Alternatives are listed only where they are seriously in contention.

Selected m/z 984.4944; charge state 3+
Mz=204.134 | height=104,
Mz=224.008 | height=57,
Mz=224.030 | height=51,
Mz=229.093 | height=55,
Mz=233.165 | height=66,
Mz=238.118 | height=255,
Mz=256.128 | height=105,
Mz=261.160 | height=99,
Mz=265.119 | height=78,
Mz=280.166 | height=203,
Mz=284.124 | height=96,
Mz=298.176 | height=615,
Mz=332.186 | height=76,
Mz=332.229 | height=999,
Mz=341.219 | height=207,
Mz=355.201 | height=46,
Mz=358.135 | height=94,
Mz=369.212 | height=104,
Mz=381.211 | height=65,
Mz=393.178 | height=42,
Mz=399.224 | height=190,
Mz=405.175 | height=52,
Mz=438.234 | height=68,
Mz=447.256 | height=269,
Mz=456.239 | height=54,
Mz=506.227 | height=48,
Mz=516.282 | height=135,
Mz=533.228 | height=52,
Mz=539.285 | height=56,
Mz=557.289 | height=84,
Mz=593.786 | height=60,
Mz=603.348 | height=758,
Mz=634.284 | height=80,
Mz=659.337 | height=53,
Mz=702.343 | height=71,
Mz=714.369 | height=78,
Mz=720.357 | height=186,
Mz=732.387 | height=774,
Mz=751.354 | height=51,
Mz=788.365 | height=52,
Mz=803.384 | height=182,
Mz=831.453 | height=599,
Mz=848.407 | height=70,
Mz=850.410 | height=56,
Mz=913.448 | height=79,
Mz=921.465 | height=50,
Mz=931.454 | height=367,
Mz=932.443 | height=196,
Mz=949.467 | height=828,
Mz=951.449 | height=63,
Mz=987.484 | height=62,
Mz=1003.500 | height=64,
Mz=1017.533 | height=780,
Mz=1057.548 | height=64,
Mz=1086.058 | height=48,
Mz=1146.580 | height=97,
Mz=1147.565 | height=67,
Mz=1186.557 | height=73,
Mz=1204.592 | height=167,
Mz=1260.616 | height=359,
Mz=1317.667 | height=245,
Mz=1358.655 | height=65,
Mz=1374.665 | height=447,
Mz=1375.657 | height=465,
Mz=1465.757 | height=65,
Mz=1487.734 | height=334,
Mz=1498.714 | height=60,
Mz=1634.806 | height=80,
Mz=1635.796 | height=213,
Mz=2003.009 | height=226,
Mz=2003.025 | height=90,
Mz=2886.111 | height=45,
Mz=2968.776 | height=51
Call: TPVTGTYTQPTGLFINNEWVEGVDKK(+57.02)
Probability correct: 30%
Close rivals: PTVTGTYTQPTGLFINNEWVEGVDK(+57.02)K (confidence 25%); TPVTGTYTQPTGLFINNEWVEGVDK(+57.02)K (confidence 20%)
Precursor neutral mass: 2950.461 Da
Ion assignments (top candidate): 332.229 [y2]; 949.467 [b9]; 1017.533 [y8]; 732.387 [y6]; 603.348 [y5]; 298.176 [b3]; 831.453 [y7]; 1375.657 [y11 isotope]; 1374.665 [y11]; 931.454 [b9-H2O]; 1260.616 [y10]; 1487.734 [y12]; 447.256 [y3]; 238.118 [PTG-H2O internal]; 1317.667 [b13]; 280.166 [b3-H2O]; 932.443 [b9-NH3]; 399.224 [b4]; 720.357 [b7]; 803.384 [b8-H2O]; 1204.592 [b12]; 516.282 [PTGLF internal]; 256.128 [PTG internal]; 369.212 [PTGL internal]; 204.134 [y1]; 261.160 [LF internal]; 1146.580 [y9]; 358.135 [NNE internal]; 2003.025 [y17]; 557.289 [b6]; 1634.806 [y13]; 714.369 [y6-H2O]; 265.119 [TY internal]; 1186.557 [b12-H2O]; 702.343 [b7-H2O]; 438.234 [b5-H2O]; 1147.565 [b11]; 233.165 [LF-CO internal]; 381.211 [b4-H2O]; 539.285 [b6-H2O]; 229.093 [NN internal]; 456.239 [b5]; 921.465 [a9]; 393.178 [YTQ internal]

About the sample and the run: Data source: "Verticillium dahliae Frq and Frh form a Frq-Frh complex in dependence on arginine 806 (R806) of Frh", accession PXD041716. The sample was taken from Verticillium dahliae JR2. Recorded for this sample: strain: JR2; material: mycelium; medium: simulated xylem medium; time: 2 days; extract: GFP pull-down eluate. Peptides were produced with trypsin as the protease. Instrument: Q Exactive HF. Processing: isotope clusters collapsed and converted to charge 1; other peaks left as measured.